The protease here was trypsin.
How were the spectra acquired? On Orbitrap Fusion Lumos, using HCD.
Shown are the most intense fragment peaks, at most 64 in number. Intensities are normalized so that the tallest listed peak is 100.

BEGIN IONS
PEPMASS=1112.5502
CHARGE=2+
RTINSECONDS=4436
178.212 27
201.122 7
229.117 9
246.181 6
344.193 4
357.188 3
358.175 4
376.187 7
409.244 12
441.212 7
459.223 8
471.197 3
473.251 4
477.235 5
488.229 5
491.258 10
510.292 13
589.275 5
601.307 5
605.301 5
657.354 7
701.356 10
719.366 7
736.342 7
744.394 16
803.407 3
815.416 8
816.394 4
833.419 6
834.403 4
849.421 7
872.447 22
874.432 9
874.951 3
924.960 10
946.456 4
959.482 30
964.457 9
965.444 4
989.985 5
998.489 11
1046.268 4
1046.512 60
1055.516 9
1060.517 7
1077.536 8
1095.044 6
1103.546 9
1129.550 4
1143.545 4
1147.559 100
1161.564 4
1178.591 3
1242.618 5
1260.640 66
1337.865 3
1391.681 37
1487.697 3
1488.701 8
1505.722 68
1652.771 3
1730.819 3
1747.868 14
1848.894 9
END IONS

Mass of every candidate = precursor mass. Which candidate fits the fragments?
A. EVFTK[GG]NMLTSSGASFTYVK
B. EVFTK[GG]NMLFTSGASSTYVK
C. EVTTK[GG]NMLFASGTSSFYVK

It's A: EVFTK[GG]NMLTSSGASFTYVK.

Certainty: 99%
Ions assigned: 246.18: y2, 409.24: y3, 510.29: y4, 657.35: y5, 744.39: y6, 815.42: y7, 872.45: y8, 959.48: y9, 1046.51: y10, 1147.56: y11, 1260.64: y12, 1391.68: y13, 1505.72: y14, 1747.87: y15, 874.43: y15(2+), 1848.89: y16, 924.96: y16(2+), 998.49: y17(2+), 229.12: b2, 376.19: b3, 477.24: b4, 719.37: b5, 833.42: b6, 964.46: b7, 1077.54: b8, 1178.59: b9, 1129.55: y11-H2O, 1242.62: y12-H2O, 1487.70: y14-H2O, 1488.70: y14-NH3, 1730.82: y15-NH3, 989.99: y17-NH3(2+), 358.18: b3-H2O, 459.22: b4-H2O, 701.36: b5-H2O, 816.39: b6-NH3, 946.46: b7-H2O, 1060.52: b8-NH3, 1161.56: b9-NH3, 201.12: a2, 1103.55: precursor-H2O(2+), 344.19: internal-TK[GG], 357.19: internal-K[GG]N, 473.25: internal-FTK[GG]-H2O, 488.23: internal-K[GG]NM, 491.26: internal-FTK[GG], 589.28: internal-TK[GG]NM, 601.31: internal-K[GG]NML, 605.30: internal-FTK[GG]N